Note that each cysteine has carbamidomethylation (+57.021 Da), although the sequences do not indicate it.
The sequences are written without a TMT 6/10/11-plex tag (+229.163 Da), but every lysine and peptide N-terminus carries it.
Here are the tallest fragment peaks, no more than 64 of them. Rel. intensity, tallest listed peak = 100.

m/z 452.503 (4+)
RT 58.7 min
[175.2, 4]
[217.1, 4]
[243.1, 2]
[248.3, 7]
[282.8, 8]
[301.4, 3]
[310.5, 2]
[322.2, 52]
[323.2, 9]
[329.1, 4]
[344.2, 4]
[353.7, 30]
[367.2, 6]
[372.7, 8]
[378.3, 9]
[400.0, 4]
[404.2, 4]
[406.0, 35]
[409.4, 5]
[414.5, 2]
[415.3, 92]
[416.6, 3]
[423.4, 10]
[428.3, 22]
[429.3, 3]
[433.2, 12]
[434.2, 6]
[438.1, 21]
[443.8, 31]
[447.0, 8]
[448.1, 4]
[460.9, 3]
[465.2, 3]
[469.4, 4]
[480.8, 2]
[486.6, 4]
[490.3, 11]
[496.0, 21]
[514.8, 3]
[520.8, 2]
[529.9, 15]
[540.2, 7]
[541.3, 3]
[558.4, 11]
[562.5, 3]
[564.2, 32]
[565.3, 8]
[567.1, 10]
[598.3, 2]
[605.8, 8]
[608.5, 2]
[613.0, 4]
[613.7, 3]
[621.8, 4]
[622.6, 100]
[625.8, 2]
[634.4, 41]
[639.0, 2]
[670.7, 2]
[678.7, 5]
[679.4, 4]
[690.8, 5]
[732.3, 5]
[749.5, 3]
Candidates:
* AIEALHGHELRPGR with a sodium ion in place of a proton (+21.982 Da); the site is not settled	90%
Species: Homo sapiens | Precursor neutral mass: 1805.983 Da
Peak annotations:
[175.2, 4] "y1"
[217.1, 4] "n/a"
[243.1, 2] "n/a"
[248.3, 7] "n/a"
[282.8, 8] "n/a"
[301.4, 3] "n/a"
[310.5, 2] "n/a"
[322.2, 52] "n/a"
[323.2, 9] "n/a"
[329.1, 4] "y3"
[344.2, 4] "n/a"
[353.7, 30] "y9+++"
[367.2, 6] "n/a"
[372.7, 8] "n/a"
[378.3, 9] "n/a"
[400.0, 4] "n/a"
[404.2, 4] "n/a"
[406.0, 35] "n/a"
[409.4, 5] "n/a"
[414.5, 2] "n/a"
[415.3, 92] "y11+++"
[416.6, 3] "n/a"
[423.4, 10] "n/a"
[428.3, 22] "n/a"
[429.3, 3] "n/a"
[433.2, 12] "y7++"
[434.2, 6] "n/a"
[438.1, 21] "n/a"
[443.8, 31] "b6++"
[447.0, 8] "n/a"
[448.1, 4] "n/a"
[460.9, 3] "n/a"
[465.2, 3] "n/a"
[469.4, 4] "n/a"
[480.8, 2] "n/a"
[486.6, 4] "n/a"
[490.3, 11] "n/a"
[496.0, 21] "n/a"
[514.8, 3] "n/a"
[520.8, 2] "n/a"
[529.9, 15] "y9++"
[540.2, 7] "n/a"
[541.3, 3] "n/a"
[558.4, 11] "n/a"
[562.5, 3] "n/a"
[564.2, 32] "n/a"
[565.3, 8] "n/a"
[567.1, 10] "n/a"
[598.3, 2] "y5"
[605.8, 8] "b9++"
[608.5, 2] "n/a"
[613.0, 4] "n/a"
[613.7, 3] "n/a"
[621.8, 4] "n/a"
[622.6, 100] "n/a"
[625.8, 2] "n/a"
[634.4, 41] "n/a"
[639.0, 2] "n/a"
[670.7, 2] "n/a"
[678.7, 5] "n/a"
[679.4, 4] "n/a"
[690.8, 5] "n/a"
[732.3, 5] "n/a"
[749.5, 3] "b5"

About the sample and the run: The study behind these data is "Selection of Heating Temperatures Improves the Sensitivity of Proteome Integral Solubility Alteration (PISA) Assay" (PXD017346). Organism of origin: Homo sapiens. Lysates reduced (TCEP), alkylated (iodoacetamide), SP3 on-bead Lys-C/trypsin digestion, TMT labelling, pooling, high-pH reversed-phase fractionation into 24 fractions; LC-MS/MS with FAIMS on Orbitrap Fusion. Sample details: material: cell line lysate. Enzyme used for proteolysis: trypsin. Spectra from Orbitrap Fusion, fragmentation method CID. Low-resolution MS/MS; allow 0.5 m/z on fragment masses.